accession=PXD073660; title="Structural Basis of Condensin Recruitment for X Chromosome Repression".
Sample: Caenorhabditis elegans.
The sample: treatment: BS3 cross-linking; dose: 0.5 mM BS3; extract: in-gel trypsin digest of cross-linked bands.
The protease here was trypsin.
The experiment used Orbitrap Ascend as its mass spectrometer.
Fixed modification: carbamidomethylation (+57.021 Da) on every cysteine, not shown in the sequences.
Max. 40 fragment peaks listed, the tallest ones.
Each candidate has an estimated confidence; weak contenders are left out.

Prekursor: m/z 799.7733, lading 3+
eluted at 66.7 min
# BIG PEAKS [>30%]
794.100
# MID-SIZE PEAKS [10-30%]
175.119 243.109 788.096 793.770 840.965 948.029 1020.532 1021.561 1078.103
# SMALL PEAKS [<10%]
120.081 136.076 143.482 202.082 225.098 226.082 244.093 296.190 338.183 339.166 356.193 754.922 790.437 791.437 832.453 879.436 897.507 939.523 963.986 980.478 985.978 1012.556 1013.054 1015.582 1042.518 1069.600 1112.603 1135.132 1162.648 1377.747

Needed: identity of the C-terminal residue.
The residue is arginine (R).

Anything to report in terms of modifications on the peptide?
No, nothing to report.

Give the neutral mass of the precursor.
Evaluating 3 × (m/z − 1.00728) gives 2396.298 Da.

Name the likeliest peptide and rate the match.
QNLFTLTAGVRVEVYDIFRR
Confidence: confident

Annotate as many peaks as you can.
y1 175.119; y4++ 296.190; y12++ 754.922; y13++ 790.437; y14++ 840.965; y15++ 897.507; y16++ 948.029; y17++ 1021.561; y18++ 1078.103; y19++ 1135.132; b2 243.109; b3 356.193; y14-NH3++ 832.453; y16-NH3++ 939.523; y17-H2O++ 1012.556; y17-NH3++ 1013.054; y18-NH3++ 1069.600; b2-H2O 225.098; b2-NH3 226.082; b3-H2O 338.183; b3-NH3 339.166; prec-H2O+++ 793.770; prec-NH3+++ 794.100; imm F 120.081; imm Y 136.076

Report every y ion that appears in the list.
y1, y4, y12, y13, y14, y15, y16, y17, y18 and y19.

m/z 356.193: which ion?
The identity of the m/z 356.193 peak is b3: the first 3 residues (QNL), charge 1+.

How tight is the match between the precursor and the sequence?
Error +0.7 ppm vs. calculated m/z 799.7728.

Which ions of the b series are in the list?
b2 and b3.